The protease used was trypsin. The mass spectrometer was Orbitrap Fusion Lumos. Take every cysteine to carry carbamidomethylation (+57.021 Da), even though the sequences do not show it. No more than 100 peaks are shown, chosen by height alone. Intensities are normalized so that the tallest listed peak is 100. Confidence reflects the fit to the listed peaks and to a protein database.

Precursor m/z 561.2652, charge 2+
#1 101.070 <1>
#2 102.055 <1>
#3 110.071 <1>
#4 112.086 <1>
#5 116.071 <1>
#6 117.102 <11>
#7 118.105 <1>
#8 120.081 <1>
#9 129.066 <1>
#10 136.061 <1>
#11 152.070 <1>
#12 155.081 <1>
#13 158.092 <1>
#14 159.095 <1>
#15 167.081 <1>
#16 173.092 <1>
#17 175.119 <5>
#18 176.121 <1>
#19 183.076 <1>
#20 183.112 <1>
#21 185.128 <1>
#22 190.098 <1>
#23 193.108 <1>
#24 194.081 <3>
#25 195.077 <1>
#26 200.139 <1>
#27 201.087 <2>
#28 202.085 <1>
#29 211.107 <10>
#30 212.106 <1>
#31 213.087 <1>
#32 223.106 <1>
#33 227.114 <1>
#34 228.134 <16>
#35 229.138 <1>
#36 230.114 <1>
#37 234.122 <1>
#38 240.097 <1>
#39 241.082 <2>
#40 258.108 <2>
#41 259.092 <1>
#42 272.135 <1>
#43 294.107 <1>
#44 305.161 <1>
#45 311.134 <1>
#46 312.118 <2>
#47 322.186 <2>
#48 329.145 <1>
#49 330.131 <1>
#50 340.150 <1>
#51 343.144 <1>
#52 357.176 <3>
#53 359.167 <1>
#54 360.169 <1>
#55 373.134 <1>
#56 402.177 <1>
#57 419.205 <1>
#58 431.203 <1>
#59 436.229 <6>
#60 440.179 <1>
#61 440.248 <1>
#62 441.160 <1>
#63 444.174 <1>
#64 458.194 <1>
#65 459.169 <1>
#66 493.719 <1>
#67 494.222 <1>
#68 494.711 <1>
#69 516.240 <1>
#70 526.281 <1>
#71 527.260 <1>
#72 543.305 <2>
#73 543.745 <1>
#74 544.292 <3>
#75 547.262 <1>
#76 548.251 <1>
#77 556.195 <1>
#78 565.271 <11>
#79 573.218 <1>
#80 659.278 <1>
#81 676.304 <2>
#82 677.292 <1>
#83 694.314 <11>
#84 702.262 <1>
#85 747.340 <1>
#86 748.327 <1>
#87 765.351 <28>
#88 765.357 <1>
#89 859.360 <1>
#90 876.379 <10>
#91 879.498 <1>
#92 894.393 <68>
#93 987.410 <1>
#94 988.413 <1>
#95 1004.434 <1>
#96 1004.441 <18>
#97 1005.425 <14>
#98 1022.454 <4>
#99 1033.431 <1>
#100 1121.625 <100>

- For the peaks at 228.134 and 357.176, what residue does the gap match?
  For a gap of 129.042, the match is glutamate (E), with residue mass 129.043.

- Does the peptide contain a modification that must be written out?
  No modifications to list.

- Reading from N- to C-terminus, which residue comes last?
  Arginine [R].

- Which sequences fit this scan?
  VQEAEENFR, probability 99%

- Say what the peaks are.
  imm(Q) at 101.070, imm(E) at 102.055, imm(R-NH3) at 112.086, imm(F) at 120.081, y1-NH3 at 158.092, y1-NH3 iso1 at 159.095, internal EA-CO at 173.092, y1 at 175.119, y1 iso1 at 176.121, internal EA-H2O at 183.076, a2 at 200.139, internal EA at 201.087, b2-NH3 at 211.107, b2 at 228.134, b2 iso1 at 229.138, internal QE-CO at 230.114, internal QE-H2O at 240.097, internal EE-H2O at 241.082, internal QE at 258.108, internal EE at 259.092, y2-NH3 at 305.161, internal QEA-H2O at 311.134, internal EAE-H2O at 312.118, y2 at 322.186, internal QEA at 329.145, internal EAE at 330.131, b3-NH3 at 340.150, b3 at 357.176, internal EEN at 373.134, y3-NH3 at 419.205, y3 at 436.229, internal AEEN at 444.174, internal EAEE at 459.169, y4-H2O at 547.262, y4-NH3 at 548.251, y4 at 565.271, y5-H2O at 676.304, y5-NH3 at 677.292, y5 at 694.314, y6-H2O at 747.340, y6-NH3 at 748.327, y6 at 765.351, y7-H2O at 876.379, y7 at 894.393, y8-H2O at 1004.441, y8-NH3 at 1005.425, y8 at 1022.454